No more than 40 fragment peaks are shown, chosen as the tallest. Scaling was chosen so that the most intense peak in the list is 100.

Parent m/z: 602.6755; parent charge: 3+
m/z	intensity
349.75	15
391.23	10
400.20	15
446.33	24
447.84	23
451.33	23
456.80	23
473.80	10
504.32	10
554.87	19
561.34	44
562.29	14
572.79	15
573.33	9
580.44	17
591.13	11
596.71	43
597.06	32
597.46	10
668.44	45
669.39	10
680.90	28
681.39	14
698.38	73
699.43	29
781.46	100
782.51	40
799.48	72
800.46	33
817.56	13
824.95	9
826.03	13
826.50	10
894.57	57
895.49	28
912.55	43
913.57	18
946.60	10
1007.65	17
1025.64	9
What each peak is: 781.46 b4, 698.38 y6, 799.48 y7, 894.57 b5, 668.44 b3, 561.34 y5, 912.55 y8, 596.71 precursor-H2O³⁺, 782.51 b4 M+1, 800.46 y7 M+1, 699.43 y6 M+1, 680.90 b9²⁺, 895.49 b5 M+1, 446.33 y4, 456.80 y8²⁺, 447.84 y8-H2O²⁺ or b5²⁺, 554.87 b7²⁺, 913.57 y8 M+1, 1007.65 b6, 349.75 y6²⁺, 400.20 y7²⁺, 562.29 y5 M+1, 669.39 b3 M+1, 504.32 b6²⁺ or y9-H2O²⁺, 391.23 y7-H2O²⁺ or b4²⁺, 1025.64 y9
Candidate: (tmtpro)-YEALILTHDASIR, 0.99
Formula: C75[13C]7H133N19[15N]2O24 | Intensity explained: 81% | Bond coverage: 7 of 12 | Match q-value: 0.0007 | Measured neutral mass: 1805.005 Da

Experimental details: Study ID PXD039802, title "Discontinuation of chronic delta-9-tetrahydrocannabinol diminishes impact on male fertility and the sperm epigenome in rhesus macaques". Organism(s): Macaca mulatta. Seminal fluid proteins digested on S-Trap micro with trypsin, labelled with TMTpro 18-plex in two plexes with pooled references; 2D reversed-phase fractionation (20 fractions), 140-min LC, Orbitrap Fusion SPS-MS3. Experimental condition: run type: fraction series; material: seminal fluid; mixed conditions: pre-THC, moderate THC, heavy THC and post-discontinuation samples plus pooled reference. The peptides come from proteins digested with trypsin. Instrument for these spectra: Orbitrap Fusion. The fragment scans are low resolution (about ±0.5 m/z).